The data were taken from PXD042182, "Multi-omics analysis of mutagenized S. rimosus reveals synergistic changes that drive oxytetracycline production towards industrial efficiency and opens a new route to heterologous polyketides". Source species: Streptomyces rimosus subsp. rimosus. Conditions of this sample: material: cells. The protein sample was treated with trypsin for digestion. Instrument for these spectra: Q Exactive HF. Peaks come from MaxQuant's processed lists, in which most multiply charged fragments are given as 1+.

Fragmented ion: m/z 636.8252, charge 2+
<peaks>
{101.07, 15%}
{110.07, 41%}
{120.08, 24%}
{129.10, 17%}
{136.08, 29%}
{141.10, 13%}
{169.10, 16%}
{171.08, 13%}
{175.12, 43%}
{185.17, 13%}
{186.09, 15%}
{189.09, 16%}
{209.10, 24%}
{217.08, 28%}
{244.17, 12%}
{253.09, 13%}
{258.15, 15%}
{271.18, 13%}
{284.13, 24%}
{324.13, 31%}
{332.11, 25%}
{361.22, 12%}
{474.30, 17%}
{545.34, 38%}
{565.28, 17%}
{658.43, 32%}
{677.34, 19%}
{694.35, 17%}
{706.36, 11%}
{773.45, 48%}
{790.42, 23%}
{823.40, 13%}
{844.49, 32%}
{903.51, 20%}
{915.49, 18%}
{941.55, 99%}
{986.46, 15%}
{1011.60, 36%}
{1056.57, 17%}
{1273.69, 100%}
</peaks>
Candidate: TDDPADLALSVR
How sure: 99%
Mods: none
Molecular formula: C53H89N15O21
Monoisotopic mass: 1271.6357 Da
Precursor mass error: +0.1 ppm
Bond coverage: 9 of 11
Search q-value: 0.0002
Protein: Enhanced intracellular survival protein (eis4, A0ABY3Z7N5)
Position in protein: 350-361
Taxon: Streptomyces rimosus
Measured neutral mass: 1271.636 Da
Residues whose order the peaks leave open: T1-D2, S10-V11
What each peak is: 175.12 = y1 | 361.22 = y3 | 474.30 = y4 | 545.34 = y5 | 658.43 = y6 | 773.45 = y7 | 844.49 = y8 | 941.55 = y9 | 1056.57 = y10 | 217.08 = b2 | 332.11 = b3 | 189.09 = a2 | 284.13 = int. DPA